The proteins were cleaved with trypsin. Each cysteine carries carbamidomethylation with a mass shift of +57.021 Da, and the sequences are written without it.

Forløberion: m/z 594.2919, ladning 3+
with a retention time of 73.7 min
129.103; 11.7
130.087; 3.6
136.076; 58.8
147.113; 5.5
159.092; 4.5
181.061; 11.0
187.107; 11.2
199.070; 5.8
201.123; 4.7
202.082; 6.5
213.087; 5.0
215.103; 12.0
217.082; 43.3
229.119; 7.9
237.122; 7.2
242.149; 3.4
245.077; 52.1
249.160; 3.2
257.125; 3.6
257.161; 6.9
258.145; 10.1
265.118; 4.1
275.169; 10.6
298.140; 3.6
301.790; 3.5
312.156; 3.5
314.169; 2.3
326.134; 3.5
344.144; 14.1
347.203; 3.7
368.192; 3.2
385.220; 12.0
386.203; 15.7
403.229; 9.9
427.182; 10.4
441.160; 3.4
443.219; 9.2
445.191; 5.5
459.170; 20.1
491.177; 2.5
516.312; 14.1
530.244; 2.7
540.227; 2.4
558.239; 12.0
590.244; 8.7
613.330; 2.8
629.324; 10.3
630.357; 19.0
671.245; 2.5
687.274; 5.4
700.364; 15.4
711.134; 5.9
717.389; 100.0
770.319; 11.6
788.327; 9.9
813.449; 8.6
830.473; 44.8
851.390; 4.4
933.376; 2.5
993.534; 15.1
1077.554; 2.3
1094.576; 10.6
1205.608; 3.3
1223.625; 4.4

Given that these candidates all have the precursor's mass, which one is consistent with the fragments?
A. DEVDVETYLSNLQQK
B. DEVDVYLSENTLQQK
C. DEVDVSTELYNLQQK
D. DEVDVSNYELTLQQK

DEVDVETYLSNLQQK, option A. Ion types: b and y; matched: 16 for A, 9 for B, 10 for C and 9 for D.

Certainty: very strong
Peak identities: y1-H2O+ 129.10 | y1-NH3+ 130.09 | Imm-Y 136.08 | y1+ 147.11 | internal-VD-CO 187.11 | internal-LS 201.12 | internal-SN 202.08 | internal-VD 215.10 | a2+ 217.08 | internal-EV 229.12 | internal-TY-CO 237.12 | internal-LQ 242.15 | b2+ 245.08 | internal-QQ 257.13 | y2-H2O+ 257.16 | y2-NH3+ 258.15 | internal-TY 265.12 | y2+ 275.17 | internal-VDV 314.17 | b3-H2O+ 326.13 | b3+ 344.14 | y3-H2O+ 385.22 | y3-NH3+ 386.20 | y3+ 403.23 | b4-H2O+ 441.16 | internal-DVET 445.19 | b4+ 459.17 | y4+ 516.31 | a5+ 530.24 | b5-H2O+ 540.23 | b5+ 558.24 | y5-NH3+ 613.33 | y5+ 630.36 | b6+ 687.27 | y6-NH3+ 700.36 | y6+ 717.39 | b7-H2O+ 770.32 | b7+ 788.33 | y7-NH3+ 813.45 | y7+ 830.47 | b8-H2O+ 933.38 | y8+ 993.53 | y9-NH3+ 1077.55 | y9+ 1094.58 | y10-H2O+ 1205.61 | y10+ 1223.63